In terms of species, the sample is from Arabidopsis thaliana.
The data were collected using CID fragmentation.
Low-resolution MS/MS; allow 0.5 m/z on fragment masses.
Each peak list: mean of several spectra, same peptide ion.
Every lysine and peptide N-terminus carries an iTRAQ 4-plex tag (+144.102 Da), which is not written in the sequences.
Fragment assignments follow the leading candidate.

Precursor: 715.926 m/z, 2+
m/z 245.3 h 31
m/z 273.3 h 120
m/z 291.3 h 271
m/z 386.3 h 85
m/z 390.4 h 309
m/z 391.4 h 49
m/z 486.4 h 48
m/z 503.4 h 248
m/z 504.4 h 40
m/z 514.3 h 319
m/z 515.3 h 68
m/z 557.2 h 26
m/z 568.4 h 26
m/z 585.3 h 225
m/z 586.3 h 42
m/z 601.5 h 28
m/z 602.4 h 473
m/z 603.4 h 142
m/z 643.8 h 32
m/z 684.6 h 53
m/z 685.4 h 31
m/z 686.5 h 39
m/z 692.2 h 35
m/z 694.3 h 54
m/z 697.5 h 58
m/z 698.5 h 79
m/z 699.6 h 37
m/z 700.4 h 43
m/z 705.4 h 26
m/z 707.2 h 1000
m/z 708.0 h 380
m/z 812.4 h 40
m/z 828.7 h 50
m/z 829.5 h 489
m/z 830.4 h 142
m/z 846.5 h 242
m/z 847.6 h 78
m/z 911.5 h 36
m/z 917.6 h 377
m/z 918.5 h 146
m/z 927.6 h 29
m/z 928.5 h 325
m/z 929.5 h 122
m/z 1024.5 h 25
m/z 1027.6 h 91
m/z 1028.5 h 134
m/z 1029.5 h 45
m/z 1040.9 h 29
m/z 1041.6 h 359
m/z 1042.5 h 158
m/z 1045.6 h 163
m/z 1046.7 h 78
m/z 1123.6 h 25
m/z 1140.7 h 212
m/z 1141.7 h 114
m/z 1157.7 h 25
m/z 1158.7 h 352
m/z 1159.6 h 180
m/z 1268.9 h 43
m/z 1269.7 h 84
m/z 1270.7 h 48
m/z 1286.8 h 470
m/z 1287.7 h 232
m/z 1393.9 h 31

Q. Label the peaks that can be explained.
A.
- 291.3: y1 +K
- 390.4: y2 +V
- 503.4: y3 +I
- 602.4: y4 +V
- 846.5: y6 +ED
- 917.6: y7 +A
- 1045.6: y8 +Q
- 1158.7: y9 +L
- 386.3: b2 +QL
- 514.3: b3 +Q
- 585.3: b4 +A
- 829.5: b6 +ED
- 928.5: b7 +V
- 1041.6: b8 +I
- 1140.7: b9 +V
- 700.4: y5-NH3
- 1027.6: y8-H2O
- 1028.5: y8-NH3
- 568.4: b4-NH3
- 697.5: b5-NH3
- 812.4: b6-NH3
- 911.5: b7-NH3
- 1024.5: b8-NH3
- 1123.6: b9-NH3
- 245.3: a1
- 273.3: b1 or y1-H2O
- 707.2: prec-H2O^2
- 391.4: y2 M+1
- 504.4: y3 M+1
- 515.3: b3 M+1
- 586.3: b4 M+1
- 603.4: y4 M+1
- 830.4: b6 M+1
- 847.6: y6 M+1
- 918.5: y7 M+1
- 929.5: b7 M+1
- 1029.5: y8-NH3 M+1
- 1042.5: b8 M+1
- 1046.7: y8 M+1
- 1159.6: y9 M+1

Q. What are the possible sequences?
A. QLQAEDVIVK
P(correct): 0.99

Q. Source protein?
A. Small ribosomal subunit protein bS1c (RPS1, Q93VC7), residues 182 to 191.

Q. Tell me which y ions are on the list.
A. y1, y2, y3, y4, y6, y7, y8 and y9.

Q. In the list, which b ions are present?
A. b2, b3, b4, b6, b7, b8 and b9.

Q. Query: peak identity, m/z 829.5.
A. m/z 829.5 = b6; the first 6 residues (QLQAED), charge 1+.